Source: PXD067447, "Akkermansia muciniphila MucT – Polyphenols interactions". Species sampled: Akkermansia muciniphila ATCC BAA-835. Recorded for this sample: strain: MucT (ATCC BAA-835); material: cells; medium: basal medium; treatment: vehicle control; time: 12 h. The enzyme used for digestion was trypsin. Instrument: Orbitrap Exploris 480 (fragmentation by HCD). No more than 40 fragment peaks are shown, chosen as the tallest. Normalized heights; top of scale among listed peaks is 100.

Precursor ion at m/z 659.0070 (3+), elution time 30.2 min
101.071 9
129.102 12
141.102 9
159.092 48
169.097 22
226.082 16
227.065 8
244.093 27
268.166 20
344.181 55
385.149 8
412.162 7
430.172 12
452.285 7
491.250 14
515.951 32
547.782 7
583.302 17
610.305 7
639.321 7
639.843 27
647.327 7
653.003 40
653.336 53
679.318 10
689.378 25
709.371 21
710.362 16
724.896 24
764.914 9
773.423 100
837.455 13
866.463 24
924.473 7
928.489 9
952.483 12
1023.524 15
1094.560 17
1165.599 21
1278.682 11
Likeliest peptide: QDWPAVIAAADKYRENK
Chance of being right: 0.99
Modifications: none | Calculated mass: 1973.9959 Da | Mass error: +1.6 ppm | Explained intensity: 81% | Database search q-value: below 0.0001 | Protein match: Tetratricopeptide TPR_2 repeat protein (Amuc_0544, B2UP12) | Location: 921-937 | Organism: Akkermansia muciniphila | Precursor neutral mass: 1973.999 Da
Peak assignments:
y14^2	773.423
prec-NH3^3	653.336
imm W	159.092
prec-H2O^3	653.003
y14^3	515.951
b2	244.093
y11^2	639.843
y12^2	689.378
y13^2	724.896
y15^2	866.463
int(PA)	169.097
y10	1165.599
int(PAV)	268.166
y9	1094.560
y10^2	583.302
b2-H2O	226.082
b10	1023.524
y6	837.455
b3	430.172
y1-H2O	129.102
b9	952.483
y11	1278.682
b6-H2O	679.318
a1	101.071
y14-NH3^2	764.914
int(PA-CO)	141.102
b2-NH3	227.065
y9^2	547.782
b3-H2O	412.162
int(PAVIA)	452.285